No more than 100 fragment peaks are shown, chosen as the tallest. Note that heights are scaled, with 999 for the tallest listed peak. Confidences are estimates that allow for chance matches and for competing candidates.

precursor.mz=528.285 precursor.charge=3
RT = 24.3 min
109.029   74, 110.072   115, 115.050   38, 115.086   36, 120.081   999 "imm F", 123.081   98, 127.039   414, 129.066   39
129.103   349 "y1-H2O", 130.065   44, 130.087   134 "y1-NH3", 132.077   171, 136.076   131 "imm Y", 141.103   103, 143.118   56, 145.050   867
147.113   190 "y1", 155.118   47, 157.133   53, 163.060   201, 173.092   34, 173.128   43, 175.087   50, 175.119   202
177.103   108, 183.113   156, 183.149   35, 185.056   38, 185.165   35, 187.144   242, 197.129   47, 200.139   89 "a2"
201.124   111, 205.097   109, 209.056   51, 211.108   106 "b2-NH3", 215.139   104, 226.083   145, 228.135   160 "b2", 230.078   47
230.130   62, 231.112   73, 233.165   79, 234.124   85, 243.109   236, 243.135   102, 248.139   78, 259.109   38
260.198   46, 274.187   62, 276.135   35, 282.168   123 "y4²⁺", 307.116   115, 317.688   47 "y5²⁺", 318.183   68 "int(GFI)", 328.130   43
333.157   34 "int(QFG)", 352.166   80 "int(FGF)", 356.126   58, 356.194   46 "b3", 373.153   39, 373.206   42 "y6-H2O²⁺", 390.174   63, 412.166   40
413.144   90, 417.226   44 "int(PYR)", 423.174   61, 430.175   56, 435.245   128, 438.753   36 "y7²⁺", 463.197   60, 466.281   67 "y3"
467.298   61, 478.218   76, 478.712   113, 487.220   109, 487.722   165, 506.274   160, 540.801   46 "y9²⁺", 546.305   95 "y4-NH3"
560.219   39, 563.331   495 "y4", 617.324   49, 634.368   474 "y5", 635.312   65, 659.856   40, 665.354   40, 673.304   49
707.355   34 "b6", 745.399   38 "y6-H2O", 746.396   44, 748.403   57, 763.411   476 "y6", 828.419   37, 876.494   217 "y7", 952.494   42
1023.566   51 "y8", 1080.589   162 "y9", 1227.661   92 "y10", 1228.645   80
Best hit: INQFGFIEAPYRK
Est. probability: 0.99
Modifications: none
Molecular formula: C75H111N19O19
Calculated monoisotopic mass: 1581.8304 Da
Share of listed intensity explained: 42%
From protein: DNA-directed RNA polymerase subunit beta (rpoB, A0A0K2GAJ6)
Residues: 588-600
Species: Nitrospira moscoviensis
Measured neutral mass: 1581.833 Da

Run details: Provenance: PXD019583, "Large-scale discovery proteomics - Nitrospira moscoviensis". The material is from Nitrospira moscoviensis. The sample: strain: M-1; genome: NZ_CP011801.1; material: cells; medium: NOB mineral salts medium with nitrite; setting: membrane bioreactor, steady state; extract: membrane protein fraction (DDM solubilised). The enzyme used for digestion was trypsin. Tandem mass spectra were obtained on Q Exactive.